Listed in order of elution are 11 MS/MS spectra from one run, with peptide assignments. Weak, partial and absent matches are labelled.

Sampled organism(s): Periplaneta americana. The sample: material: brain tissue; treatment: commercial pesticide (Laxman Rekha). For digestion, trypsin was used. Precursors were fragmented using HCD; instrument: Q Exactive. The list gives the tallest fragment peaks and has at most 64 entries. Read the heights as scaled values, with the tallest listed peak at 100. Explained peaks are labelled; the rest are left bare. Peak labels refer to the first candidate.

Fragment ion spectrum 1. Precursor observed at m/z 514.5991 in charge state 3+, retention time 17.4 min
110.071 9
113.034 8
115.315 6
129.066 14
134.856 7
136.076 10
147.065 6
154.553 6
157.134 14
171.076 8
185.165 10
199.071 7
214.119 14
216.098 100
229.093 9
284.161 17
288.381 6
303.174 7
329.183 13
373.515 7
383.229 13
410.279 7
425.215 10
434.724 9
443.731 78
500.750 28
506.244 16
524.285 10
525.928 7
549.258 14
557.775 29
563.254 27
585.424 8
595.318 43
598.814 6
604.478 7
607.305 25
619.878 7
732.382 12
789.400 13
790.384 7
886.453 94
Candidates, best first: none found

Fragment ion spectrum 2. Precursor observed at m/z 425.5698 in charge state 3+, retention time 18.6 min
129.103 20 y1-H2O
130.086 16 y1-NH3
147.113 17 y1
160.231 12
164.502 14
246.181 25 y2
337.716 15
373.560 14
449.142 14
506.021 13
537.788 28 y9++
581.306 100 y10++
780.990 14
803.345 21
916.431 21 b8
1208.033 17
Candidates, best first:
1. LSDREVDTIVK: probable
From protein: Myosin light chain alkali (G8XWV3)
Residues the ladder does not order: D3-T8

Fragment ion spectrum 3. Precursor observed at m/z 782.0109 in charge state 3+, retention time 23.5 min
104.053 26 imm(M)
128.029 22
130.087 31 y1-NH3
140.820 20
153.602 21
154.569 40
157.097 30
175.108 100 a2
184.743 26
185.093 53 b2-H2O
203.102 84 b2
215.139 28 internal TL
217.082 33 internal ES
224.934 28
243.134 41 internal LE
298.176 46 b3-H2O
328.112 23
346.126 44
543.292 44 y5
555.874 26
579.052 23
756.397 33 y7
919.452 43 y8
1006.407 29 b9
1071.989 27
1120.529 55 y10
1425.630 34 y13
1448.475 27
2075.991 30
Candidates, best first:
1. TTLEESEESSMSNYNVTSHAK: probable
Residues the ladder does not order: L3-E8, S10-M11, S12-N13, N15-V16, T17-K21

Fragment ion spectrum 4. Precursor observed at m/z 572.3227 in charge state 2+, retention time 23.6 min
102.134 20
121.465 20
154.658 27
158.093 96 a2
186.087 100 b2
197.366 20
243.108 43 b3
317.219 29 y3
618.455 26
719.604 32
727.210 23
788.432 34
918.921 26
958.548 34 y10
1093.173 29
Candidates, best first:
1. NAGIDASVVVAK: favoured

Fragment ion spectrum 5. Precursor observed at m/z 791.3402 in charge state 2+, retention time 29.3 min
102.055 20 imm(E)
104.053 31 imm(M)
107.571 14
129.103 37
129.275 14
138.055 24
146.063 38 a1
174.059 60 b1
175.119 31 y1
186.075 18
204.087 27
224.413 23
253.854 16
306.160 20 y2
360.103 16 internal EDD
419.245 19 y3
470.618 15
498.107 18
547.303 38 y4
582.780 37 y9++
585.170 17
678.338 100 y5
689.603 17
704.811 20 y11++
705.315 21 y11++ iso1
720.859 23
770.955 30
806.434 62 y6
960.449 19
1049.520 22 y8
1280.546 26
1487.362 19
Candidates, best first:
1. [Acetyl]-MEDDDQKMQIMR: secure
From protein: Putative Per a 6 isoallergen (A0A2P0XIY8)
Residues the ladder does not order: E2-D3, D5-Q6

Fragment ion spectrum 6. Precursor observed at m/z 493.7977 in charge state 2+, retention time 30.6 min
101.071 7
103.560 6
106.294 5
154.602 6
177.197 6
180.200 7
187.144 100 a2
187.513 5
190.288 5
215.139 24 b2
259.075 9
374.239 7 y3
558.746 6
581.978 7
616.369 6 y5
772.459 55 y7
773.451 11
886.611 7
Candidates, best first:
1. TLGVELNLK: uncertain

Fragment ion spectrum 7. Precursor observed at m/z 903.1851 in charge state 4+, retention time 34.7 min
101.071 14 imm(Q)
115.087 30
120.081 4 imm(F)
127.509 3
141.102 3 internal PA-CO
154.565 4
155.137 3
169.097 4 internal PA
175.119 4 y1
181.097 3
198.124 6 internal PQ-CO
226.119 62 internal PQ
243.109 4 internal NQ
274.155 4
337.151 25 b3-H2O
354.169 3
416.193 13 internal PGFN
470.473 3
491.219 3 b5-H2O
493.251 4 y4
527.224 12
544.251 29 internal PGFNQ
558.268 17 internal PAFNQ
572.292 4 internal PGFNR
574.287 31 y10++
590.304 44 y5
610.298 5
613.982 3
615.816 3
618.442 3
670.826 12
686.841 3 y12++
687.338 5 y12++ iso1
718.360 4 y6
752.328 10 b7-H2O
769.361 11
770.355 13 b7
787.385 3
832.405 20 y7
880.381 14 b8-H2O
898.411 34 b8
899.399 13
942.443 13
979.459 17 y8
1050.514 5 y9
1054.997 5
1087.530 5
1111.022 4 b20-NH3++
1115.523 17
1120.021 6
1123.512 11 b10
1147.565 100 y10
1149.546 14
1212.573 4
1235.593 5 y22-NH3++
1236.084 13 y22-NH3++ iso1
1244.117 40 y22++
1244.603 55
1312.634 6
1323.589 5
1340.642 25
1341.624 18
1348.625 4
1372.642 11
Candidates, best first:
1. EPQPGFNQPQPGFNRPGFNQPQPAFNQPGFNR: probable
From protein: Uncharacterized protein (ANN_00956, A0ABQ8TVG1)
Residues the ladder does not order: E1-N7, P9-Q10, P11-Q20, P21-Q22, G29-N31

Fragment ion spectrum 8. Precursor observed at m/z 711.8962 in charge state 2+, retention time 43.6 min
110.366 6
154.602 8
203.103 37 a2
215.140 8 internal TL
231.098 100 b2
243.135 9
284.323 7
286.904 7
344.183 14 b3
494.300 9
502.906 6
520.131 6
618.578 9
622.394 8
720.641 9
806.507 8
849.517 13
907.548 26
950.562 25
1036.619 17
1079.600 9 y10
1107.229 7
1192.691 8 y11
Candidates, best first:
1. ETLVKVSDFGLSK: outside chance

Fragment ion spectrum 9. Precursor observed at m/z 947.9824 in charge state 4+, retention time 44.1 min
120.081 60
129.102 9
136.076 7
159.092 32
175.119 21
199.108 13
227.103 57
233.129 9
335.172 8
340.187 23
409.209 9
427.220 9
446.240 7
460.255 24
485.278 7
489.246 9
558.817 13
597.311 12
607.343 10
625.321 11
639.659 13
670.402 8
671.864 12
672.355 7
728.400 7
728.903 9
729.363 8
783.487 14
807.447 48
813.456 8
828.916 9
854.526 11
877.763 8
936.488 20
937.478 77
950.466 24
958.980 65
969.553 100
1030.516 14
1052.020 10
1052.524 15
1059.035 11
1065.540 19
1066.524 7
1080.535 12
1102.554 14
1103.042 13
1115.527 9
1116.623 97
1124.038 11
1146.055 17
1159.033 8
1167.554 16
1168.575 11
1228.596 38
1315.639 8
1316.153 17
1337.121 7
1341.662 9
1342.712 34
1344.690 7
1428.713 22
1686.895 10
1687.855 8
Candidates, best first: unknown

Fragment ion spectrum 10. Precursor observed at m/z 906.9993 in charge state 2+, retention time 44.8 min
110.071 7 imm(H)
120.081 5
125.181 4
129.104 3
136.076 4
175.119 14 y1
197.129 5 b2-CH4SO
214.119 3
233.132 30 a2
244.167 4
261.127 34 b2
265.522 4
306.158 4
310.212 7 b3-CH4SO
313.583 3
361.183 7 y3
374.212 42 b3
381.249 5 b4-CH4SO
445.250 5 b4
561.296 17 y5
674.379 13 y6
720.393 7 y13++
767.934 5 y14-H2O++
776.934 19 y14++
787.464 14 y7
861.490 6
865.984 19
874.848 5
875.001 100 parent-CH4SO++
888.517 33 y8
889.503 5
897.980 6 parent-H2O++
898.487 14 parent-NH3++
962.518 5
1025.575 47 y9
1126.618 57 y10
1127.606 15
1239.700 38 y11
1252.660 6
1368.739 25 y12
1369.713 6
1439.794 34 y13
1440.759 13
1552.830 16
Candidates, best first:
1. M[Oxidation]LLAELTHTLLSLGER: secure
From protein: Myosin light chain alkali (G8XWV3)
Residues the ladder does not order: M1-L2, S12-L13, G14-E15

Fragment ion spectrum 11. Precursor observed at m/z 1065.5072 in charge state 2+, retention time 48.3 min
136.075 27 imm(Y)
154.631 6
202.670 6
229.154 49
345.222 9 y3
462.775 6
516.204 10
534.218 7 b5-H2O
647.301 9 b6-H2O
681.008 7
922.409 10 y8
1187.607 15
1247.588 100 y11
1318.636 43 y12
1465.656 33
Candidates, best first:
1. EGTYTLFAPLDEAFDDLGR: uncertain